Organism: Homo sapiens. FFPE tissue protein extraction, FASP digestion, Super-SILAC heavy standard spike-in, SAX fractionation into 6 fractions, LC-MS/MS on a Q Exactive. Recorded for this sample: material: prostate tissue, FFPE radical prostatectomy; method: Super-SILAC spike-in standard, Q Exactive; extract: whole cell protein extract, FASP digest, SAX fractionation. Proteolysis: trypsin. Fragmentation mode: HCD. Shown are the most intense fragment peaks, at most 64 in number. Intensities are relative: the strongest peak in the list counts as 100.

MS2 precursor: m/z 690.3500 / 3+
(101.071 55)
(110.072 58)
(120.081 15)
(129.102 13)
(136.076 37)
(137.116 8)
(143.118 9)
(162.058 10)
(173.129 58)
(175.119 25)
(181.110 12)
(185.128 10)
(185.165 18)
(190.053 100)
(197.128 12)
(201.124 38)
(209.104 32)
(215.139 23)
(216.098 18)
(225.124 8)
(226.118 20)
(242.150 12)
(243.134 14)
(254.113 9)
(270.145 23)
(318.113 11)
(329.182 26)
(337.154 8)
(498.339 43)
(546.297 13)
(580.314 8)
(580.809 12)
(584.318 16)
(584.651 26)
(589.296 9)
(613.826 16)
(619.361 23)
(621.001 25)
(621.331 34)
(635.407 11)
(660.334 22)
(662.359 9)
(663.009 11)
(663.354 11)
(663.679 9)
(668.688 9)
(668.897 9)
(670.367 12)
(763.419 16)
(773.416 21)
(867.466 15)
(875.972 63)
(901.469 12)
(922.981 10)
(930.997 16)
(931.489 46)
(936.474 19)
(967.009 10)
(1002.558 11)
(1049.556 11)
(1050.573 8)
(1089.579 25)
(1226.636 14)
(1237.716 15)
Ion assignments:
175.119: y1 +R
498.339: y4 +PLL
635.407: y5 +H
1002.558: y8 +GYF
1089.579: y9 +S
1226.636: y10 +H
613.826: y10 2+
670.367: y11 2+ +L
763.419: y13 2+ +SV
875.972: y15 2+ +PQ
584.318: y15 3+
867.466: y15-NH3 2+
930.997: y16-H2O 2+
931.489: y16-NH3 2+
662.359: int(PQSVLH)
101.071: immonium Q
110.072: immonium H
120.081: immonium F
136.076: immonium Y
584.651: y15 3+ iso1
Match: (carb)-M(ox)QPQSVLHSGYFHPLLR (99%)
Chemical formula: C93H141N27O25S
Calculated monoisotopic mass: 2068.0313 Da
Precursor error: -1.5 ppm
Explained intensity: 40%
Taxon: Homo sapiens
Precursor neutral mass: 2068.028 Da
Order taken from the database: M1-Q2, P3-Q4, S5-V6, G10-F12, P14-L16